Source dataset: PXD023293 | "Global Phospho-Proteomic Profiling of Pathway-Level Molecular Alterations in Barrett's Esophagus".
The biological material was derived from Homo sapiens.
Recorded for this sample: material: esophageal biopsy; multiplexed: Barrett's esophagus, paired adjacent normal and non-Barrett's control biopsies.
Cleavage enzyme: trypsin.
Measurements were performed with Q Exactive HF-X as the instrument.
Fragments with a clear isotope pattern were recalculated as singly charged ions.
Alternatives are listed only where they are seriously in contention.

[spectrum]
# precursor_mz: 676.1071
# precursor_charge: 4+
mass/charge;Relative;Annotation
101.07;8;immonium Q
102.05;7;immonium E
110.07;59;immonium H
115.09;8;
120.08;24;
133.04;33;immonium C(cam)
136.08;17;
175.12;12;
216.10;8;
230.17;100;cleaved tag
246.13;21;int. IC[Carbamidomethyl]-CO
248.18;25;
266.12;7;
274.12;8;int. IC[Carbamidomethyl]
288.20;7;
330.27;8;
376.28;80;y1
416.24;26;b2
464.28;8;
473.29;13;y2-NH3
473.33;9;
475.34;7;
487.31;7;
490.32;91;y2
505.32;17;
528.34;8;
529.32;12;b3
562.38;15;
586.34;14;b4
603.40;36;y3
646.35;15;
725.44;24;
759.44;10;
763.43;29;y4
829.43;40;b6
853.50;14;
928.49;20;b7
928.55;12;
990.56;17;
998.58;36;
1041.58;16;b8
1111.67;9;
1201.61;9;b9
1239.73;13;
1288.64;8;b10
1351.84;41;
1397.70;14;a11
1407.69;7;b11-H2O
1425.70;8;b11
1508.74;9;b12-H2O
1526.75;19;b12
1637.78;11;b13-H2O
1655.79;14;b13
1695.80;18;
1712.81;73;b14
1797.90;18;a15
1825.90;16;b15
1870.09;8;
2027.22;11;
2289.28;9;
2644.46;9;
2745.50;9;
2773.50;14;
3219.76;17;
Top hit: [TMT6plex]-ADLGQDVIC[Carbamidomethyl]SHTEGLIC[Carbamidomethyl]LNK[TMT6plex] [99%]
Mods: a TMT 6/10/11-plex tag on the N-terminus, carbamidomethylation on C9, carbamidomethylation on C17 and a TMT 6/10/11-plex tag on K20; Elemental formula: C109[13C]8H195N29[15N]2O37S2; Calculated mass: 2700.3981 Da; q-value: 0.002; Protein's organism: Homo sapiens; Cleavage: one end was not made by the enzyme